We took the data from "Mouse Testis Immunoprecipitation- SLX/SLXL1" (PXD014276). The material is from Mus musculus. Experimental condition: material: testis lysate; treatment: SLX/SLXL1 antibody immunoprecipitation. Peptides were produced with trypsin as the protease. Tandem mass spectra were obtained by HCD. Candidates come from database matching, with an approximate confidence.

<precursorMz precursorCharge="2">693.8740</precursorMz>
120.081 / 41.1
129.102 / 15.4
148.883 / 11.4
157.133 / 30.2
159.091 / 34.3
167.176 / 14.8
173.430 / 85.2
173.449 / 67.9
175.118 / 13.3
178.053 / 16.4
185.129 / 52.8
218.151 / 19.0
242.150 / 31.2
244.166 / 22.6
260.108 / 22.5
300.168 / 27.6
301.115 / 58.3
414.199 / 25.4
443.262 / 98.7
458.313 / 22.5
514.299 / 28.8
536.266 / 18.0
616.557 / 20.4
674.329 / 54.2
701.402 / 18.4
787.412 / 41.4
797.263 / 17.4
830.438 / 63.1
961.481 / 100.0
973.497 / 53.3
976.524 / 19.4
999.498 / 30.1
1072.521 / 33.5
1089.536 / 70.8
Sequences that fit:
1. LAIQMEENGILR | firm
PTMs: none | Matched intensity: 33% | Bond coverage: 7 of 11 | Protein match: Coiled-coil domain-containing protein 13 (Ccdc13, D3YV10) | Species: Mus musculus | Precursor neutral mass: 1385.733 Da
Assignments: a2 157.13, y1 175.12, b2 185.13, y4 458.31, y9-H2O++ 536.27, y6 701.40, y7 830.44, y8 961.48, y9-NH3 1072.52, y9 1089.54
Probably co-isolated: DGQLWLC[+57.0215]APQAK [z=2] - y2 218.15, b3 301.12, b4 414.20, y4 443.26, y5 514.30, y6 674.33, y7 787.41, y8 973.50